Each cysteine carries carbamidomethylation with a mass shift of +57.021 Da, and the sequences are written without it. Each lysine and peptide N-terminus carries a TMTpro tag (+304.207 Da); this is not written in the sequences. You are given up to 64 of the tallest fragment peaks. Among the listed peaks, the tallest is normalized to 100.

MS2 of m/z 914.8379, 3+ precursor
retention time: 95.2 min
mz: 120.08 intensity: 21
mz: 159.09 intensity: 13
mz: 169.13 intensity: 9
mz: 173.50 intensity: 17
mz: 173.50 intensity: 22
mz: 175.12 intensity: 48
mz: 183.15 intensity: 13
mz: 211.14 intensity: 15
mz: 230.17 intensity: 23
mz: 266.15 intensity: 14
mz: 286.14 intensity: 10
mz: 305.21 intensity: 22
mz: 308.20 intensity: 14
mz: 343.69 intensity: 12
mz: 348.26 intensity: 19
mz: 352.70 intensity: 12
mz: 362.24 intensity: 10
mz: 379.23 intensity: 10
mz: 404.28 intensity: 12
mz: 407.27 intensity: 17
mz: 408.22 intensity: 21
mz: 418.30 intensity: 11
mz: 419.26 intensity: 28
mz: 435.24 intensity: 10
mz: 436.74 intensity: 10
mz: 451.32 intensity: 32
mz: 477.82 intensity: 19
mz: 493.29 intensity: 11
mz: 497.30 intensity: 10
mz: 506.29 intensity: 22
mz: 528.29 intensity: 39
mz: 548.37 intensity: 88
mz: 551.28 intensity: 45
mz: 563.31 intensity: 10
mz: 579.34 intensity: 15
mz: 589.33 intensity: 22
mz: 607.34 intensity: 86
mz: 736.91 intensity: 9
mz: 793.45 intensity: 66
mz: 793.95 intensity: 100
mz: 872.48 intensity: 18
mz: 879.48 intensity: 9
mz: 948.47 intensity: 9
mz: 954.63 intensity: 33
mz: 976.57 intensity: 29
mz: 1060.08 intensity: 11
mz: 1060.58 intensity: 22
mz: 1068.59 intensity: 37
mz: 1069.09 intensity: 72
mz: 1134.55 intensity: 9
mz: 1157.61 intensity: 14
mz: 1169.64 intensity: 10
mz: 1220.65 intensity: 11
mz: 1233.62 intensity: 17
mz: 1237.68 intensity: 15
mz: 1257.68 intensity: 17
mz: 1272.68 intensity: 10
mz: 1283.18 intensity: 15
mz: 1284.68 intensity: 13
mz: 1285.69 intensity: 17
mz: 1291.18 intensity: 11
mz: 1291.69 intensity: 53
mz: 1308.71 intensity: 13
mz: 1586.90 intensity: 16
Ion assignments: [(175.12, "y1 +R"), (528.29, "y5"), (497.30, "y9^2+"), (736.91, "y14^2+"), (793.45, "y15^2+ +L"), (879.48, "y17^2+ +GD"), (1068.59, "y21^2+"), (362.24, "b1 +G"), (419.26, "b2 +G"), (506.29, "b3 +S"), (607.34, "b4 +T"), (872.48, "b7 +PPA"), (1157.61, "b10 +LGD"), (976.57, "y9-NH3"), (1237.68, "y12-NH3"), (1308.71, "y13-NH3"), (1060.08, "y21-NH3^2+"), (589.33, "b4-H2O"), (579.34, "a4"), (266.15, "int(PPA)"), (286.14, "int(STP)"), (379.23, "int(PPAL)"), (551.28, "int(PPALGD)"), (120.08, "imm F"), (305.21, "intact tag"), (793.95, "y15^2+ isotope"), (1060.58, "y21-NH3^2+ isotope"), (1069.09, "y21^2+ isotope")]
Shortlist: {"GGSTPPALGDLFAGGFPVLRPAGQR": "near certain"}
Theoretical neutral mass: 2741.4938 Da; Mass error: -0.7 ppm; Intensity explained: 56%; Bond coverage: 11 of 24; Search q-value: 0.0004; Protein's organism: Rattus norvegicus; Measured neutral mass: 2741.492 Da

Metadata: The sample comes from Rattus norvegicus. Conditions of this sample: material: whole brain. Digestion of the proteins employed trypsin. The fragmentation method was HCD, and the measurements were made on Orbitrap Fusion.